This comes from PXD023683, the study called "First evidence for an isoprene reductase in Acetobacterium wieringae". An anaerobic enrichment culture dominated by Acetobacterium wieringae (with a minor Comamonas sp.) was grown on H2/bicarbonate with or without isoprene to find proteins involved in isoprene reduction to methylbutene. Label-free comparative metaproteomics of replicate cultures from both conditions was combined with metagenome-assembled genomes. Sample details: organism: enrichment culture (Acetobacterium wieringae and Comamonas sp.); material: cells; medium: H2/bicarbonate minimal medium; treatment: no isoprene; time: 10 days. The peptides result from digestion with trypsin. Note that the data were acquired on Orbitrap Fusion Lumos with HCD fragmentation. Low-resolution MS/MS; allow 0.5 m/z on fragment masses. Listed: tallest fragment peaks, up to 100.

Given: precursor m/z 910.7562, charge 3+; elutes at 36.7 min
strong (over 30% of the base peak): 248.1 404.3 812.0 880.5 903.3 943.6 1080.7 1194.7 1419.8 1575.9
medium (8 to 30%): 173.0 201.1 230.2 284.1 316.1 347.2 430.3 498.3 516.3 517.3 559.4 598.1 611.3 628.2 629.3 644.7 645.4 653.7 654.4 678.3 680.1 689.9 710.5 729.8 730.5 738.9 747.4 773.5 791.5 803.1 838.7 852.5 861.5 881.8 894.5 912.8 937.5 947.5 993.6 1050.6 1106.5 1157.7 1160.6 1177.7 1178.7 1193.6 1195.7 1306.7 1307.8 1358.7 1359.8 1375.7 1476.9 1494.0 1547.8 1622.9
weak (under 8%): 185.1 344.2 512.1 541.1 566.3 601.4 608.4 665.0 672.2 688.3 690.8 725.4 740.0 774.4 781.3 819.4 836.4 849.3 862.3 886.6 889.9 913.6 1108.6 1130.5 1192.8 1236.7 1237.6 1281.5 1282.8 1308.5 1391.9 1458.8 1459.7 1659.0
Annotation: 430.3: y4 | 559.4: y5 | 654.4: y6-H2O | 738.9: b13-H2O^2 | 773.5: y7 | 774.4: y7 M+1 | 803.1: b15-H2O^2 | 812.0: b15^2 | 852.5: a8 | 880.5: b8 | 993.6: y9 or b9 | 1108.6: y10 | 1236.7: y12 | 1622.9: b15
What it could be: {"AVDSEQSYIWVSEGADGYTIEPGTR": 0.90}
Mods: none; Explained intensity: 14%; Cleavages seen: 6 of 24; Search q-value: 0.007; Measured neutral mass: 2729.247 Da; Order not fixed by the main ion series: A1-Y8, I9-E13, G14-A15, D16-Y18, T19-I20, P22-R25